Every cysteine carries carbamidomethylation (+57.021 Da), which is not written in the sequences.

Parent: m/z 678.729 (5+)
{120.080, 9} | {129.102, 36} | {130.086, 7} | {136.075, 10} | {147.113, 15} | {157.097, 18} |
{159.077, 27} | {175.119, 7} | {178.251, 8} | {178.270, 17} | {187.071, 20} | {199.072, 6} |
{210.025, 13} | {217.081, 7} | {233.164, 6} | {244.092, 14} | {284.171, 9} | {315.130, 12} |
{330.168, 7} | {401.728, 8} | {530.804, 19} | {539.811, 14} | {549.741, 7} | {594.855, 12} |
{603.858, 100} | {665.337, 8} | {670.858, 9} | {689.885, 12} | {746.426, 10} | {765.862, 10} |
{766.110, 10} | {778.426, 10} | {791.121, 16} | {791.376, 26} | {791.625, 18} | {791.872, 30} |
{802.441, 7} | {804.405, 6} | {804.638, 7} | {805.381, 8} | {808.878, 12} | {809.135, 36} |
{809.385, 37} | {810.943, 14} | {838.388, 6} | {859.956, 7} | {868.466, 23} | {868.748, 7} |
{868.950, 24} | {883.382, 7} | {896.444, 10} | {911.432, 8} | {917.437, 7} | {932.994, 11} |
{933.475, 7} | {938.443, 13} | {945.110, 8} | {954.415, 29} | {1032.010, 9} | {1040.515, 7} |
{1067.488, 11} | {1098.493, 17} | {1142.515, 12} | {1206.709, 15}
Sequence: DAQMVHSNALNEDTQDELGDPRLEKLWHK (prob. 90%)
Modified residues: none
Molecular formula: C144H225N43O50S
Monoisotopic mass: 3388.6106 Da
Bonds covered: 13 of 28
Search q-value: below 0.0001
Species: Mus musculus
Residues whose order the peaks leave open: D1-A2, M4-N8, N11-E12, D13-Q15, G19-D20, P21-W27
Peak assignments: 147.113 (y1), 284.171 (y2), 1206.709 (y9), 603.858 (y9++), 689.885 (y11++), 746.426 (y12++), 810.943 (y13++), 868.466 (y14++), 1040.515 (y17++), 187.071 (b2), 315.130 (b3), 883.382 (b8), 954.415 (b9), 1067.488 (b10), 129.102 (y1-H2O), 130.086 (y1-NH3), 594.855 (y9-H2O++), 802.441 (y13-NH3++), 859.956 (y14-NH3++), 1032.010 (y17-NH3++), 159.077 (a2)

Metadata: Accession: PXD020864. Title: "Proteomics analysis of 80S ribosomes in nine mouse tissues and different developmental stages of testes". The sample was taken from Mus musculus. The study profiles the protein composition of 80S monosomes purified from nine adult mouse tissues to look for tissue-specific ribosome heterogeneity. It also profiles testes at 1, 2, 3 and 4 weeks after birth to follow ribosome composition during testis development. Conditions of this sample: material: kidney; time: adult; extract: 80S ribosome (monosome) proteins. Proteins were digested with trypsin. For these measurements the instrument was Orbitrap Fusion Lumos and fragmentation was done by HCD.